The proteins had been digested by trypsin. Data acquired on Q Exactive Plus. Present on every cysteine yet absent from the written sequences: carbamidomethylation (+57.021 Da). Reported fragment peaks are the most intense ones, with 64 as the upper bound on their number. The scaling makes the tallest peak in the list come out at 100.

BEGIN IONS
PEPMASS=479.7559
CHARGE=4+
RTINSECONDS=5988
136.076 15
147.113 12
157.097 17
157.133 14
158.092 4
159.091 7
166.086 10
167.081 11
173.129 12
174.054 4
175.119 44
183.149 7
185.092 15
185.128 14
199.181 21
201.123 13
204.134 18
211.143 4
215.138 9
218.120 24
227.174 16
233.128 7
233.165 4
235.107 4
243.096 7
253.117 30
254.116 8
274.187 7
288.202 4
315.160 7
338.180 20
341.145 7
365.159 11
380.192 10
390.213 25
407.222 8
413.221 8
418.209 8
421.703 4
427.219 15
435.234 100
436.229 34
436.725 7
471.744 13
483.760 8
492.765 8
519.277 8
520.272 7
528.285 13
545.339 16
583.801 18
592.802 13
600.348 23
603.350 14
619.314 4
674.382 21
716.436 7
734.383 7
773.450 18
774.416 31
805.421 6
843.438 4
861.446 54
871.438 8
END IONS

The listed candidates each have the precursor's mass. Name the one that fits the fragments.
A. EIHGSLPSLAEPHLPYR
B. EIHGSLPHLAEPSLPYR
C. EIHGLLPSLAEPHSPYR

(B)
Tally of matched b and y ions: 7 for A, 12 for B and 6 for C.

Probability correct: 0.99
Explained peaks:
136.076 immonium Y
157.097 int(PS-CO)
157.133 int(LA-CO)
158.092 y1-NH3
167.081 int(PS-H2O)
173.129 int(SL-CO)
175.119 y1
183.149 int(LP-CO)
185.092 int(PS)
185.128 int(LA)
201.123 int(SL)
211.143 int(LP)
215.138 a2
218.120 y3++
338.180 y2
380.192 b3
418.209 y3-NH3
427.219 b8-H2O++
435.234 y3
436.229 b8++
483.760 b9-H2O++
492.765 b9++
519.277 b10-H2O++
528.285 b10++
583.801 b11-H2O++
592.802 b11++
619.314 b6-H2O
734.383 b7
843.438 y7-H2O
861.446 y7
871.438 b8